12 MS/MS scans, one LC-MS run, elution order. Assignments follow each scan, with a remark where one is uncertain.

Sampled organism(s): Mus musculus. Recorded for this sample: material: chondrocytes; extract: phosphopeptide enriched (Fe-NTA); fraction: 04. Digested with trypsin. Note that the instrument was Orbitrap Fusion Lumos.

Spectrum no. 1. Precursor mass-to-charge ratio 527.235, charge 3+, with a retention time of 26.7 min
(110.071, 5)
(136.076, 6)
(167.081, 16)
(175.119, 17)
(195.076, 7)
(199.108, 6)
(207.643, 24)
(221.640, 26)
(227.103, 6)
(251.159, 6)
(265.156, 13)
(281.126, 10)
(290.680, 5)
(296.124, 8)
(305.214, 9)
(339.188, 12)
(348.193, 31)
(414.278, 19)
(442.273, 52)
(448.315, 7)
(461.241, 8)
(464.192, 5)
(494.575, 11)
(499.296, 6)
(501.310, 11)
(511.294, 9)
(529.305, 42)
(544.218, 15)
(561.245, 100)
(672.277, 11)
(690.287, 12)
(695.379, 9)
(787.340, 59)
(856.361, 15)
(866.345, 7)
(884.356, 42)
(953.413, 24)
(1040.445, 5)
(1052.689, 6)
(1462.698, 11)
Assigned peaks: 110.071 (imm. H), 175.119 (y1), 199.108 (internal PE-CO), 221.640 (b1 2+), 227.103 (internal PE), 265.156 (b2 2+), 281.126 (y4 2+), 305.214 (cleaved tag), 348.193 (b4-H3PO4 2+), 414.278 (a1), 442.273 (b1), 461.241 (b6-H3PO4 2+), 464.192 (y3), 494.575 (parent-H3PO4 3+), 501.310 (a2), 511.294 (b2-H2O), 529.305 (b2), 544.218 (y4-NH3), 561.245 (y4), 672.277 (y5-H2O), 690.287 (y5), 695.379 (b4-H3PO4), 787.340 (y6), 856.361 (y7-H3PO4), 953.413 (y8-H3PO4), 1040.445 (y9-H3PO4)
Likeliest peptide: [TMTpro]-HSPS[Phospho]PEPC[Carbamidomethyl]ER (0.99)
Mods: a TMTpro tag on the N-terminus, phosphorylation on S4 and carbamidomethylation on C8
Formula: C56[13C]7H100N17[15N]2O24PS
Explained intensity: 77%
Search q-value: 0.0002

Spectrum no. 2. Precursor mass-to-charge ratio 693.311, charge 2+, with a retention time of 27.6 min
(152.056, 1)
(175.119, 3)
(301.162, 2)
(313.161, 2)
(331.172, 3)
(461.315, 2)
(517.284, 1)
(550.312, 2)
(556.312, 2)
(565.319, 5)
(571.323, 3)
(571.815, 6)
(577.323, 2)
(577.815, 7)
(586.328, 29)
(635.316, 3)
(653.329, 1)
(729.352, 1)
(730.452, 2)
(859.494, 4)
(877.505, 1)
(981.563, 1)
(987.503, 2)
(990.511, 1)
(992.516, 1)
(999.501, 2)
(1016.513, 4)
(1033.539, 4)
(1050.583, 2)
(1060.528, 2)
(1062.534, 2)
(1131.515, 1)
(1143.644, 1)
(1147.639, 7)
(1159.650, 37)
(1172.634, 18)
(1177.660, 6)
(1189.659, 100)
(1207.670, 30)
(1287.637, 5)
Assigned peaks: 175.119 (y1), 331.172 (y3-H3PO4), 461.315 (b1), 730.452 (b4-H3PO4), 859.494 (b5-H3PO4)
Likeliest peptide: [TMTpro]-RS[Phospho]ISES[Phospho]SR (0.25); or [TMTpro]-RS[Phospho]ISESS[Phospho]R (0.20); or [TMTpro]-RSIS[Phospho]ES[Phospho]SR (0.20); or [TMTpro]-RSIS[Phospho]ESS[Phospho]R (0.20); or another sequence or form (0.15)

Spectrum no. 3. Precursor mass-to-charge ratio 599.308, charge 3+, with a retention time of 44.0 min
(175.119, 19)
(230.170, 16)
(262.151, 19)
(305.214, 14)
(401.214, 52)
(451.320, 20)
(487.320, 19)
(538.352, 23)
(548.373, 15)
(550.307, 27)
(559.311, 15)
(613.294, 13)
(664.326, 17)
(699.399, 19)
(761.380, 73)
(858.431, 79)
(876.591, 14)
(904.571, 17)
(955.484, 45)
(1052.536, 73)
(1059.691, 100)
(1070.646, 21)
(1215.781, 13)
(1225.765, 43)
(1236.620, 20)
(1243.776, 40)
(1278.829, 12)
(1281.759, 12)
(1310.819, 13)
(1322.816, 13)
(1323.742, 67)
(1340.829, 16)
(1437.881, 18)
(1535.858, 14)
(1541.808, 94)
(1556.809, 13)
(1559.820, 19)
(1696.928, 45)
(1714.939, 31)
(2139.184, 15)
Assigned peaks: 305.214 (cleaved tag), 451.320 (y1), 538.352 (y2)
Likeliest peptide: [TMTpro]-ALRSEDS[Phospho]DSK[TMTpro] (0.50); or [TMTpro]-ALRS[Phospho]EDSDSK[TMTpro] (0.05); or another sequence or form (0.45)

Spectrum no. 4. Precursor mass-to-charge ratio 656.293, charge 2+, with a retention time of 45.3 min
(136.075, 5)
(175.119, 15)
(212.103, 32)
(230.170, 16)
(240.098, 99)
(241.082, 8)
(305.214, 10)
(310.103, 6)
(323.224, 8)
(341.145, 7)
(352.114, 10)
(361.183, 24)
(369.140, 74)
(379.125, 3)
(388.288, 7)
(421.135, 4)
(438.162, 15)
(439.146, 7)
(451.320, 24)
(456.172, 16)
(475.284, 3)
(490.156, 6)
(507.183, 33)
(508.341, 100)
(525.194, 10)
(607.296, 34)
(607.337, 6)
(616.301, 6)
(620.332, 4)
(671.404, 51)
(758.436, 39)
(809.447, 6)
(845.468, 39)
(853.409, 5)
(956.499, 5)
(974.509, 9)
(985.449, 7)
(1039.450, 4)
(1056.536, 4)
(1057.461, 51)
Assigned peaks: 136.075 (imm. Y), 240.098 (b2-H3PO4), 305.214 (cleaved tag), 369.140 (b3-H3PO4), 451.320 (y1), 456.172 (b4-H3PO4), 508.341 (y2), 671.404 (y3), 758.436 (y4), 845.468 (y5), 956.499 (y6-H2O), 974.509 (y6)
Likeliest peptide: [Acetyl]-S[Phospho]QESSYGK[TMTpro] (0.99)
Mods: acetylation on the N-terminus, phosphorylation on S1 and a TMTpro tag on K8
Formula: C46[13C]7H84N11[15N]2O23P
Explained intensity: 58%
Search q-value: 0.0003

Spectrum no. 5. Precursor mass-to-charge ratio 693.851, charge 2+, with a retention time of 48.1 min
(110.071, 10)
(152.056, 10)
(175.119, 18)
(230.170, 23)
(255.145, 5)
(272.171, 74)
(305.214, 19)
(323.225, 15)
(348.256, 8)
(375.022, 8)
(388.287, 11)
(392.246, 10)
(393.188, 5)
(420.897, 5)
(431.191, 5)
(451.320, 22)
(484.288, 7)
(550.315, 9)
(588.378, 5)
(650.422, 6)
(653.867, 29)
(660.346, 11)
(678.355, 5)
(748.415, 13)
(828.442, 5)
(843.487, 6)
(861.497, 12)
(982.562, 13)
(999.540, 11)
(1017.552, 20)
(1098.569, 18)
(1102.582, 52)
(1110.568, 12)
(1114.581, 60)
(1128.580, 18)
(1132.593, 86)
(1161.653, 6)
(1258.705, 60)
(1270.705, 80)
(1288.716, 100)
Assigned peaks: 175.119 (y1), 255.145 (y2-NH3), 272.171 (y2), 305.214 (cleaved tag), 392.246 (b1), 550.315 (b3), 748.415 (b5), 843.487 (b6-H2O), 861.497 (b6), 1017.552 (b8-H3PO4)
Likeliest peptide: [TMTpro]-STGPTLSS[Phospho]PR (0.95)
Mods: a TMTpro tag on the N-terminus and phosphorylation on S8
Formula: C49[13C]7H97N14[15N]2O22P
Explained intensity: 21%

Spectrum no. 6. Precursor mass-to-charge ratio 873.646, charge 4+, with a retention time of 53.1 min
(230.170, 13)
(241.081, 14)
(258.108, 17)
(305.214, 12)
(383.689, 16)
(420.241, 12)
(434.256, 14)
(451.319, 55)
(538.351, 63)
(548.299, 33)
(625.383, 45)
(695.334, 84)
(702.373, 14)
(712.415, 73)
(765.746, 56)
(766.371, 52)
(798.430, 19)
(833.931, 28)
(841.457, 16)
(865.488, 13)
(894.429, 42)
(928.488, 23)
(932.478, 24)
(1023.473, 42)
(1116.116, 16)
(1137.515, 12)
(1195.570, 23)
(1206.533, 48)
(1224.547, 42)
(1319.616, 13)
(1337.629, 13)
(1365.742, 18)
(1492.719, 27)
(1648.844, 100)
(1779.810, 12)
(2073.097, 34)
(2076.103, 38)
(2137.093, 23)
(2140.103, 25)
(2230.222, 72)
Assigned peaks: 258.108 (internal QE), 305.214 (cleaved tag), 434.256 (b1), 451.319 (y1), 538.351 (y2), 548.299 (b2), 625.383 (y3), 695.334 (b3), 702.373 (b4-CH4SO), 712.415 (y4), 766.371 (b4), 841.457 (y5), 894.429 (b5), 928.488 (y6), 1023.473 (b6), 1137.515 (b7), 1206.533 (b8-H2O), 1224.547 (b8), 1319.616 (b9-H2O), 1337.629 (b9), 1779.810 (b13)
Likeliest peptide: [TMTpro]-ENM[Oxidation]AQENSIQEQGVTSNTS[Phospho]DSESSSK[TMTpro] (0.30); or [TMTpro]-ENM[Oxidation]AQENSIQEQGVTS[Phospho]NTSDSESSSK[TMTpro] (0.30); or [TMTpro]-ENM[Oxidation]AQENSIQEQGVTSNT[Phospho]SDSESSSK[TMTpro] (0.20); or [TMTpro]-ENM[Oxidation]AQENSIQEQGVT[Phospho]SNTSDSESSSK[TMTpro] (0.15)

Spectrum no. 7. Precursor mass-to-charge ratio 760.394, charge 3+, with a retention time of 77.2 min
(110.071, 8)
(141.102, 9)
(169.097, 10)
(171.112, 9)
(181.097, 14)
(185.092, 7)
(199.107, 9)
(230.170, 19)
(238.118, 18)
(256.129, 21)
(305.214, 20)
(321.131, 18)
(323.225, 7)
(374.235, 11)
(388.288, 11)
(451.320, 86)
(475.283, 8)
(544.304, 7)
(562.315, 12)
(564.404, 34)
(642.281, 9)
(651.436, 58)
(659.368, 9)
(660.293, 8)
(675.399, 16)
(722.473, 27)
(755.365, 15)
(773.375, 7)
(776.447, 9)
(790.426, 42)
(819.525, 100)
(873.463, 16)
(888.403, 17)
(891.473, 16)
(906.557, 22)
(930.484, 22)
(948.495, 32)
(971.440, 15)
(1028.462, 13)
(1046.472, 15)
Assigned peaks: 141.102 (internal PA-CO), 169.097 (internal PA), 171.112 (internal PT-CO), 181.097 (internal PT-H2O), 185.092 (internal SP), 199.107 (internal PT), 238.118 (internal TGP-H2O), 256.129 (internal TGP), 305.214 (cleaved tag), 451.320 (y1), 475.283 (b2-H3PO4), 562.315 (b3-H3PO4), 564.404 (y2), 642.281 (b3-H2O), 651.436 (y3), 660.293 (b3), 675.399 (b4-H3PO4), 722.473 (y4), 755.365 (b4-H2O), 773.375 (b4), 790.426 (b5-H3PO4), 819.525 (y5), 888.403 (b5), 891.473 (b6-H3PO4), 906.557 (y6), 948.495 (b7-H3PO4), 971.440 (b6-H2O), 1028.462 (b7-H2O), 1046.472 (b7)
Likeliest peptide: [TMTpro]-S[Phospho]TSIDTGPTESPASLK[TMTpro] (0.85); or [TMTpro]-ST[Phospho]SIDTGPTESPASLK[TMTpro] (0.10)
Mods: a TMTpro tag on the N-terminus, phosphorylation on S1 and a TMTpro tag on K16
Formula: C82[13C]14H162N19[15N]4O37P
Explained intensity: 83%
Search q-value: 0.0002

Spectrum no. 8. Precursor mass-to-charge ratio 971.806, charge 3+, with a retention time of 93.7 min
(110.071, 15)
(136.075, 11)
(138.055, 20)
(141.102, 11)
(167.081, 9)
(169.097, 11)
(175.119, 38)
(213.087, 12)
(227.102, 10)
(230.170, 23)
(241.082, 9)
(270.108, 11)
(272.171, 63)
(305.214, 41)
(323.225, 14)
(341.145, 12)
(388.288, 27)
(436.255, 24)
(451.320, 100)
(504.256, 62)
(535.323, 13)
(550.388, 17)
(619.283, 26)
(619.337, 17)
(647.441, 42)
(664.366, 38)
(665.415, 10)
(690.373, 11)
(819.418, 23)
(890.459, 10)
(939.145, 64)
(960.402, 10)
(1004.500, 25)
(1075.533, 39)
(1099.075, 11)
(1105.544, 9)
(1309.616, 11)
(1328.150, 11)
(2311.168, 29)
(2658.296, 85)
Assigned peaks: 136.075 (imm. Y), 175.119 (y1), 227.102 (internal EP), 272.171 (y2), 305.214 (cleaved tag), 341.145 (internal PEN), 436.255 (b1), 504.256 (y4-H3PO4), 535.323 (b2), 619.283 (y5-H3PO4), 664.366 (b3), 890.459 (b5), 939.145 (parent-H3PO4 3+), 960.402 (y8-H3PO4), 1004.500 (b6), 1075.533 (b7), 1099.075 (b17 2+)
Likeliest peptide: [TMTpro]-MVEPENAVTITPLRPEDDYS[Phospho]PR (0.99)
Mods: a TMTpro tag on the N-terminus and phosphorylation on S20
Formula: C117[13C]7H199N30[15N]2O44PS
Explained intensity: 48%

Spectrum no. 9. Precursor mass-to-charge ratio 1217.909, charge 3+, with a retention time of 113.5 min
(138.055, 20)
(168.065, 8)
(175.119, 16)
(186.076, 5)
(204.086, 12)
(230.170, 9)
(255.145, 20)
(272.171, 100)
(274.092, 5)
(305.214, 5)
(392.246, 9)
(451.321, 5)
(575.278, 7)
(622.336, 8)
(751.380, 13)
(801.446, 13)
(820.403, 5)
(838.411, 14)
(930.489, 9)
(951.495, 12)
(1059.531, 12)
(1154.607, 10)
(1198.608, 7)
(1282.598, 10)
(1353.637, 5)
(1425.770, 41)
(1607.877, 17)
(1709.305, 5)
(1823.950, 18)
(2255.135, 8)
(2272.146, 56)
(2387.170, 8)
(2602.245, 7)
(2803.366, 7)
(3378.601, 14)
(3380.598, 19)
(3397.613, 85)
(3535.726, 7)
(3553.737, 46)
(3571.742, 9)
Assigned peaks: 175.119 (y1), 255.145 (y2-NH3), 272.171 (y2), 305.214 (cleaved tag), 392.246 (b1), 575.278 (y5), 622.336 (b3), 751.380 (b4), 801.446 (y7), 820.403 (b5-H2O), 838.411 (b5), 930.489 (y8), 951.495 (b6), 1059.531 (y9), 1198.608 (y10-NH3), 1282.598 (b9), 1353.637 (b10), 1425.770 (y12), 1607.877 (y14-H3PO4), 1823.950 (y16-H3PO4), 2272.146 (y20-H3PO4), 2387.170 (y21-H3PO4), 2803.366 (y25-H3PO4)
Likeliest peptide: [TMTpro]-STEESLSEDAFTESELS[Phospho]PIREELLSSEPR (0.95)
Mods: a TMTpro tag on the N-terminus and phosphorylation on S17
Formula: C145[13C]7H245N36[15N]2O63P
Explained intensity: 60%

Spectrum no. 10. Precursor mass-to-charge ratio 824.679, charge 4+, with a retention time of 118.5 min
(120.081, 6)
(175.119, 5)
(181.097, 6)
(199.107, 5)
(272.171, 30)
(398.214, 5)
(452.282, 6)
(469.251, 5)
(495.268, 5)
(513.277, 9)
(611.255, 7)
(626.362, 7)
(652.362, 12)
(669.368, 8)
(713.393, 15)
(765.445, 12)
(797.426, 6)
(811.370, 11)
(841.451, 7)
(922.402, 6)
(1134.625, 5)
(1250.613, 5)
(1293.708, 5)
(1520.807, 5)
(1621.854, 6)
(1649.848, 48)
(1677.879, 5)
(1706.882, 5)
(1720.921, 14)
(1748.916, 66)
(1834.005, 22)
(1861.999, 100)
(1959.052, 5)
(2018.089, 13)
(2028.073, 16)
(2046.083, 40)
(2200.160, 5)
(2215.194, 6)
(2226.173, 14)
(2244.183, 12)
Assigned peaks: 120.081 (imm. F), 175.119 (y1), 181.097 (internal PT-H2O), 199.107 (internal PT), 272.171 (y2), 452.282 (b1), 513.277 (y5-H3PO4), 611.255 (y5), 626.362 (y6-H3PO4), 652.362 (b3), 713.393 (y7-H3PO4), 765.445 (b4), 811.370 (y7), 841.451 (y8-H3PO4), 922.402 (y8-NH3), 1250.613 (y11), 1520.807 (b10), 1621.854 (a11), 1649.848 (b11), 1720.921 (a12), 1748.916 (b12), 1834.005 (a13), 1861.999 (b13), 1959.052 (b14), 2018.089 (a15), 2028.073 (b15-H2O), 2046.083 (b15), 2226.173 (b17-H2O), 2244.183 (b17)
Likeliest peptide: [TMTpro]-FAELPEFRPEEVLPSPTLQSLATS[Phospho]PR (0.90); or [TMTpro]-FAELPEFRPEEVLPSPTLQSLAT[Phospho]SPR (0.10)
Mods: a TMTpro tag on the N-terminus and phosphorylation on S24
Formula: C140[13C]7H233N34[15N]2O47P
Explained intensity: 90%
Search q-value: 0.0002

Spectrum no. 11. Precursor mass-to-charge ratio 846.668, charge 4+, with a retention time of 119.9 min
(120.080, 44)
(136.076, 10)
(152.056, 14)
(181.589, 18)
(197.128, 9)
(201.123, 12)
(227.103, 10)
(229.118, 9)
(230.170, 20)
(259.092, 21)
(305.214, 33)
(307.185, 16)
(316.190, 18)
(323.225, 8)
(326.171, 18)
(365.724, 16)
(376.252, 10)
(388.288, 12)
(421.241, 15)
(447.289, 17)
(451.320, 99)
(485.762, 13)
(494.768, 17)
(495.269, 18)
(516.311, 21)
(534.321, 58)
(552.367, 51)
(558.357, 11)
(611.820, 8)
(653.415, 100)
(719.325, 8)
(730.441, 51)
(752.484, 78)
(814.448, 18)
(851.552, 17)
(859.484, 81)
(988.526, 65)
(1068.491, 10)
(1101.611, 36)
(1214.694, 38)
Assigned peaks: 197.128 (internal PV), 201.123 (internal VT), 229.118 (internal VE), 259.092 (internal EE), 305.214 (cleaved tag), 326.171 (internal PVE), 376.252 (b1), 447.289 (b2), 451.320 (y1), 516.311 (b3-H2O), 534.321 (b3), 552.367 (y2), 653.415 (y3), 730.441 (b5), 752.484 (y4), 851.552 (y5), 859.484 (b6), 988.526 (b7), 1101.611 (b8), 1214.694 (b9)
Likeliest peptide: [TMTpro]-AASPVEELLTM[Oxidation]EDEGNS[Phospho]DMLVVTTK[TMTpro] (0.70); or [TMTpro]-AASPVEELLT[Phospho]MEDEGNSDM[Oxidation]LVVTTK[TMTpro] (0.15); or [TMTpro]-AASPVEELLT[Phospho]M[Oxidation]EDEGNSDMLVVTTK[TMTpro] (0.10)

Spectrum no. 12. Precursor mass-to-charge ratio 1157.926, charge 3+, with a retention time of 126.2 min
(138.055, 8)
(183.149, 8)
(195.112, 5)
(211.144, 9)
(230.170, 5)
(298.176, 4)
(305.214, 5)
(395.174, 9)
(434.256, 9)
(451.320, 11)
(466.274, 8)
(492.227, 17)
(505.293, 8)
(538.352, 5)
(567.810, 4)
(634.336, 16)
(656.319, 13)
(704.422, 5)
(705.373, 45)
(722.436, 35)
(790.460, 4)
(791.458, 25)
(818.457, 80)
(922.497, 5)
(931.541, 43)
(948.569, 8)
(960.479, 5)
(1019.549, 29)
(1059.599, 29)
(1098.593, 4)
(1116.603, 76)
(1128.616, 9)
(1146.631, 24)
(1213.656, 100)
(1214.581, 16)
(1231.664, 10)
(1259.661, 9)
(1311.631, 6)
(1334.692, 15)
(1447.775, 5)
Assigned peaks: 183.149 (internal PI-CO), 195.112 (internal PP), 211.144 (internal PI), 298.176 (internal SPI), 305.214 (cleaved tag), 434.256 (b1), 451.320 (y1), 505.293 (b2), 538.352 (y2), 634.336 (b3), 656.319 (y9 2+), 704.422 (y4-H2O), 705.373 (b4), 722.436 (y4), 790.460 (a5), 791.458 (y5-H3PO4), 818.457 (b5), 922.497 (y6-H3PO4), 931.541 (b6), 1019.549 (y7-H3PO4), 1059.599 (b7), 1116.603 (y8-H3PO4), 1128.616 (b8-H2O), 1146.631 (b8), 1213.656 (y9-H3PO4), 1214.581 (y8), 1259.661 (b9-H2O), 1311.631 (y9), 1334.692 (b10), 1447.775 (b11)
Likeliest peptide: [TMTpro]-EAEALLQSMGLTTDSPIVPPPMS[Phospho]PSSK[TMTpro] (0.99)
Mods: a TMTpro tag on the N-terminus, phosphorylation on S23 and a TMTpro tag on K27
Formula: C136[13C]14H250N31[15N]4O51PS2
Explained intensity: 89%
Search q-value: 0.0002